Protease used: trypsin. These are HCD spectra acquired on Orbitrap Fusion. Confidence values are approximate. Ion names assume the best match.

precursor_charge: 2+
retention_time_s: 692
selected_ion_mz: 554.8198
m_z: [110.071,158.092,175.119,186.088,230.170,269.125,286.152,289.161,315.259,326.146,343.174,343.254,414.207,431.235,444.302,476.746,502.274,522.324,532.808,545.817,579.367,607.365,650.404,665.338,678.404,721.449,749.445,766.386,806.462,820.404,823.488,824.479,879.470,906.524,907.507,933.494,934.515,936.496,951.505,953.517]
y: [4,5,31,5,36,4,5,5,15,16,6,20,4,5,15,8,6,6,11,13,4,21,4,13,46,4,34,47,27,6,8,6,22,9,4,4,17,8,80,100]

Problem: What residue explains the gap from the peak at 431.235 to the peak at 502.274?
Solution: Observed 71.039, residue mass 71.037, matched to alanine (A).

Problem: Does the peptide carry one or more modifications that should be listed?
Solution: Yes. What should be reported: a TMT 6/10/11-plex tag on the N-terminus.

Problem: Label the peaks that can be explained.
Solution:
m/z 175.119: y1
m/z 431.235: y4
m/z 502.274: y5
m/z 665.338: y6
m/z 766.386: y7
m/z 343.254: b1
m/z 444.302: b2
m/z 607.365: b3
m/z 678.404: b4
m/z 749.445: b5
m/z 806.462: b6
m/z 934.515: b7
m/z 158.092: y1-NH3
m/z 286.152: y2-NH3
m/z 343.174: y3-NH3
m/z 414.207: y4-NH3
m/z 315.259: a1
m/z 579.367: a3
m/z 650.404: a4
m/z 721.449: a5
m/z 906.524: a7
m/z 545.817: prec-H2O++
m/z 186.088: internal GQ
m/z 230.170: intact tag

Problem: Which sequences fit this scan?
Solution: [TMT6plex]-LTYAAGQR, very high, 99%

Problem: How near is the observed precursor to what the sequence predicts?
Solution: m/z calculated: 554.8193. Resulting error: +1.0 ppm.

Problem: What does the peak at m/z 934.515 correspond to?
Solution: Ion b7 is the peak at m/z 934.515: the first 7 residues (LTYAAGQ), charge 1+.